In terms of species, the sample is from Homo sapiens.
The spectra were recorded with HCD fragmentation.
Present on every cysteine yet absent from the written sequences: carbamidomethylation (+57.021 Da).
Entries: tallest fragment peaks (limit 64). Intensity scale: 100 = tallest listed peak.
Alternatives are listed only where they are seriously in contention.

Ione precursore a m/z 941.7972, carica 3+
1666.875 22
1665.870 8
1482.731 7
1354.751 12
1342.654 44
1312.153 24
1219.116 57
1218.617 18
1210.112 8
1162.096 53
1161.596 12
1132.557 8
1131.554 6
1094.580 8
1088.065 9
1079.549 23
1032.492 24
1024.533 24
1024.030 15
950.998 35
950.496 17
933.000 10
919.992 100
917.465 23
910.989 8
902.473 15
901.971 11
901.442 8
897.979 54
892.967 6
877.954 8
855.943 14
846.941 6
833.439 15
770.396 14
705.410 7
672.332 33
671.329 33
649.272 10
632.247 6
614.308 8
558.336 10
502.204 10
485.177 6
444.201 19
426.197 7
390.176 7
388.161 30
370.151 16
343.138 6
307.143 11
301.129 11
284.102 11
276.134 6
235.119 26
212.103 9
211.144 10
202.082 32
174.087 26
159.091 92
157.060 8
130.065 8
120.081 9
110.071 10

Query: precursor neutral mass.
First m/z − 1.00728, then × 3: 2822.370 Da.

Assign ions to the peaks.
307.143	y_2 +CK
444.201	y_3 +H
614.308	y_5 +GL
671.329	y_6 +G
770.396	y_7 +V
917.465	y_8 +F
1032.492	y_9 +D
1131.554	y_10 +V
1342.654	y_12 +PN
1665.870	y_15 +PLL
833.439	y_15++
901.971	y_16++ +H
950.496	y_17++ +P
1024.030	y_18++ +F
1088.065	y_19++ +Q
1161.596	y_20++ +F
1218.617	y_21++ +N
202.082	b_2 +NS
388.161	b_3 +W
502.204	b_4 +N
649.272	b_5 +F
892.967	y_16-H2O++
1079.549	y_19-NH3++
1210.112	y_21-NH3++
370.151	b_3-H2O
485.177	b_4-NH3
632.247	b_5-NH3
174.087	a_2
211.144	int(PL)
212.103	int(PN)
235.119	int(PH)
276.134	int(FQ)
301.129	int(WN)
390.176	int(NFQ)
426.197	int(PNVD)
558.336	int(PHPLL)
672.332	int(PNVDFV)
110.071	imm(H)
120.081	imm(F)
159.091	imm(W)
902.473	y_16++ isotope
950.998	y_17++ isotope
1024.533	y_18++ isotope
1132.557	y_10 isotope

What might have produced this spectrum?
NSWNFQFPHPLLPNVDFVGGLHCK
Probability correct: 0.99

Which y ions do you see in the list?
y2, y3, y5, y6, y7, y8, y9, y10, y12, y15, y16, y17, y18, y19, y20 and y21.

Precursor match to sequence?
By calculation the m/z is 941.7990, which means an error of -1.9 ppm.

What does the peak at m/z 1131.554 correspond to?
m/z 1131.554 is identified as y_10, representing the last 10 residues (VDFVGGLHCK), charge 1+.

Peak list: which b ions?
b2, b3, b4 and b5.